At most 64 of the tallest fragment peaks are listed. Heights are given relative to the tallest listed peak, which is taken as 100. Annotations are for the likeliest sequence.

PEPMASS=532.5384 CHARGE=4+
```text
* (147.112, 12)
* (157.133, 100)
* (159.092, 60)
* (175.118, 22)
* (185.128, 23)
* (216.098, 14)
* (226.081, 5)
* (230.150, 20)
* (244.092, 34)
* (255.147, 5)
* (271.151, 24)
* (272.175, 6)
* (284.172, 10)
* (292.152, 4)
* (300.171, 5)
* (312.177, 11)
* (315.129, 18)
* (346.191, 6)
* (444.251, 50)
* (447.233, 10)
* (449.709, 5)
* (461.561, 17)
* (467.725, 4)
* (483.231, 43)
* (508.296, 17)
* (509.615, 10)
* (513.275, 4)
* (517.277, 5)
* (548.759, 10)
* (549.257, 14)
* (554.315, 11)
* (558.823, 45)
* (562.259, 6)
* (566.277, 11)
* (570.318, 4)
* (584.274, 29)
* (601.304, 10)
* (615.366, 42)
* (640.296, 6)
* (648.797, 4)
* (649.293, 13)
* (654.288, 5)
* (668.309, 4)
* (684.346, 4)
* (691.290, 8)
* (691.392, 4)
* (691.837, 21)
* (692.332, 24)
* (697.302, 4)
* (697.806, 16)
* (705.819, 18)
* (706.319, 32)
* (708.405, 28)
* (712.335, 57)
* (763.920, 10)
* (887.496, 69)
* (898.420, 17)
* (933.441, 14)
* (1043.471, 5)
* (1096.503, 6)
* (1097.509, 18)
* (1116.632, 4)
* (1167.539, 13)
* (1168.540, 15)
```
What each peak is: 159.09 immonium W; 175.12 y1; 230.15 int. TK; 271.15 b2; 272.18 int. WI-CO; 300.17 int. WI; 312.18 y2; 346.19 y4^2; 444.25 y6^2; 449.71 b7^2; 483.23 b4; 508.30 y7^2; 554.32 y3; 558.82 y8^2; 584.27 b5; 615.37 y9^2; 684.35 a6; 708.41 y10^2; 712.34 b6; 763.92 y11-NH3^2; 887.50 y6; 898.42 b7; 1116.63 y8
Best candidate: RNPDTQWITKPVHK[+114.0429]HR, 99%
Modifications: a diglycine remnant of ubiquitin on K14 | Monoisotopic mass: 2126.1246 Da | Bonds covered: 12 of 15 | Species: Mus musculus | Precursor neutral mass: 2126.124 Da | Residues whose order the peaks leave open: R1-N2, P3-D4, P11-V12

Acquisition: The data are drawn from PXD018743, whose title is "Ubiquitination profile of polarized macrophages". The biological material was derived from Mus musculus. Recorded for this sample: material: macrophages; treatment: lipopolysaccharide; extract: K-ε-GG ubiquitin remnant peptide enrichment. enzyme=trypsin. Tandem mass spectra were obtained on Q Exactive by means of HCD fragmentation.